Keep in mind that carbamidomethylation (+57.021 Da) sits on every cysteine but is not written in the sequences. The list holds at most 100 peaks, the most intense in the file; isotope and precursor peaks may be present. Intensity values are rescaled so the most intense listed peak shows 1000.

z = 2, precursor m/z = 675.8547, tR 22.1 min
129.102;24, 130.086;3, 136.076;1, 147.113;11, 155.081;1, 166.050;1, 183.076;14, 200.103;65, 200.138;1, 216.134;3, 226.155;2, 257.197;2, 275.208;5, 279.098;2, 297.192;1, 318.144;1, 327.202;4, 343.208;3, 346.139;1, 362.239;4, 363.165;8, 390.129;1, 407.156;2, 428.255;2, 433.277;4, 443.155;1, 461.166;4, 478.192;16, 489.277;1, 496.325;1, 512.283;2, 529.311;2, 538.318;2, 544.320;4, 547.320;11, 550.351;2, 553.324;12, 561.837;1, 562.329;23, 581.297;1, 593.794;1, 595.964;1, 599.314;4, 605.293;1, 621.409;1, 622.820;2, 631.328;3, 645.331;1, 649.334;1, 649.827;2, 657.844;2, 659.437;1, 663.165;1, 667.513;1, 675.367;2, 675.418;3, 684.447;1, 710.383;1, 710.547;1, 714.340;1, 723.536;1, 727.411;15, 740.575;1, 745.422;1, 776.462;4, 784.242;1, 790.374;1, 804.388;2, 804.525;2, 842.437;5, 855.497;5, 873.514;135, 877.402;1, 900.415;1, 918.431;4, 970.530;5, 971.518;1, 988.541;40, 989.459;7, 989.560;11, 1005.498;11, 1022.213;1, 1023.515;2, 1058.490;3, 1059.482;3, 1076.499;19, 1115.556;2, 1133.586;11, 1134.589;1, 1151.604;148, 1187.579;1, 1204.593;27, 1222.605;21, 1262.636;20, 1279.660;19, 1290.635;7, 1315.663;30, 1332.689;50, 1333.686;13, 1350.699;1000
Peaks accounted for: 147.11 y1+ +K | 275.21 y2+ +K | 362.24 y3+ +S | 433.28 y4+ +A | 547.32 y5+ +N | 776.46 y7+ +TK | 873.51 y8+ +P | 988.54 y9+ +D | 1151.60 y10+ +Y | 1279.66 y11+ +Q | 200.10 b2+ +AQ | 363.17 b3+ +Y | 478.19 b4+ +D | 804.39 b7+ +PTK | 918.43 b8+ +N | 989.46 b9+ +A | 1076.50 b10+ +S | 1204.59 b11+ +K | 129.10 y1-H2O+ | 130.09 y1-NH3+ | 257.20 y2-H2O+ | 529.31 y5-H2O+ | 855.50 y8-H2O+ | 428.26 y8-H2O++ | 970.53 y9-H2O+ | 971.52 y9-NH3+ | 1133.59 y10-H2O+ | 1262.64 y11-NH3+ | 631.33 y11-H2O++ | 183.08 b2-NH3+ | 346.14 b3-NH3+ | 461.17 b4-NH3+ | 900.42 b8-H2O+ | 1058.49 b10-H2O+ | 1059.48 b10-NH3+ | 593.79 b11-H2O++ | 1350.70 parent+ | 327.20 int(PTK) | 407.16 int(QYD) | 512.28 int(PTKNA) | 599.31 int(PTKNAS) | 136.08 immonium Y | 1134.59 y10-H2O+ M+1
Candidate: AQYDPTKNASKK (0.99)
Precursor mass error: +0.7 ppm
Cleavages seen: 10 of 11
From protein: Tyrosine-protein kinase ITK/TSK (ITK, Q08881)
Position in protein: 144-155
Neutral mass: 1349.695 Da
Stretches of unproven order: T6-K7

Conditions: This one is from Homo sapiens. The spectra come from peptides that were not subjected to protease digestion. Recorded on Orbitrap Fusion Lumos.